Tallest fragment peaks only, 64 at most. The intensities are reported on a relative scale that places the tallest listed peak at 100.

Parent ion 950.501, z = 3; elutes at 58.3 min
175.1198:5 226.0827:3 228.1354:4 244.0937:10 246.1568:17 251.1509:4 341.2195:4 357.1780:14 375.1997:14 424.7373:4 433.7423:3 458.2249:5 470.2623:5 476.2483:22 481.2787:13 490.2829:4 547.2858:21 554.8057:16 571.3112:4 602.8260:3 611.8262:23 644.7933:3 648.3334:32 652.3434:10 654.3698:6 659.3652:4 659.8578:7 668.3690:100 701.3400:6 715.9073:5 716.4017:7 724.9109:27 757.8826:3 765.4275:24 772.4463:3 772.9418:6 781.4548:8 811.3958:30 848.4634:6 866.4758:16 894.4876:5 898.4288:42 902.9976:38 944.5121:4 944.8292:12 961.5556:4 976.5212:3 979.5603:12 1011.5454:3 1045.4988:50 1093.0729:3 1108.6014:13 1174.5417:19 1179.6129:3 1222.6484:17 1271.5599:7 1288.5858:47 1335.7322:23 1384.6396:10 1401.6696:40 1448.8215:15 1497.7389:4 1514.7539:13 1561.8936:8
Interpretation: HLNSSLLTLENLILNEFSYTATEAR - 0.99
Chemical formula: C126H201N33O42
Calculated monoisotopic mass: 2848.4607 Da
Backbone bonds with an ion: 20 of 24
Species: Homo sapiens
Observed mass: 2848.481 Da
Order not shown by the fragments: H1-L2, N3-L6
Labelled peaks:
175.1198,y1
226.0827,int. EN-H2O
228.1354,int. LN
244.0937,int. EN
246.1568,y2
251.1509,b2
341.2195,int. NLI
357.1780,int. LEN
375.1997,y3
424.7373,b8-H2O++
433.7423,b8++
458.2249,int. TLEN
470.2623,int. LENL
476.2483,y4
481.2787,b9-H2O++
490.2829,b9++
547.2858,y5
554.8057,b10++
602.8260,b11-H2O++
611.8262,b11++
644.7933,y11++
648.3334,y6
652.3434,b6
659.3652,b12-H2O++
659.8578,b12-NH3++
668.3690,b12++
701.3400,y12++
715.9073,b13-H2O++
716.4017,b13-NH3++
724.9109,b13++
757.8826,y13++
765.4275,b7
772.4463,b14-H2O++
772.9418,b14-NH3++
781.4548,b14++
811.3958,y7
848.4634,b8-H2O
866.4758,b8
894.4876,b16-NH3++
898.4288,y8
902.9976,b16++
944.8292,precursor-NH3+++
961.5556,b9-H2O
979.5603,b9
1045.4988,y9
1093.0729,b19-NH3++
1108.6014,b10
1174.5417,y10
1222.6484,b11
1271.5599,y11-NH3
1288.5858,y11
1335.7322,b12
1384.6396,y12-NH3
1401.6696,y12
1448.8215,b13
1497.7389,y13-NH3
1514.7539,y13
1561.8936,b14

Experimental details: Sample organism: Homo sapiens. Enzymatic digestion was performed using trypsin. Acquired with HCD fragmentation.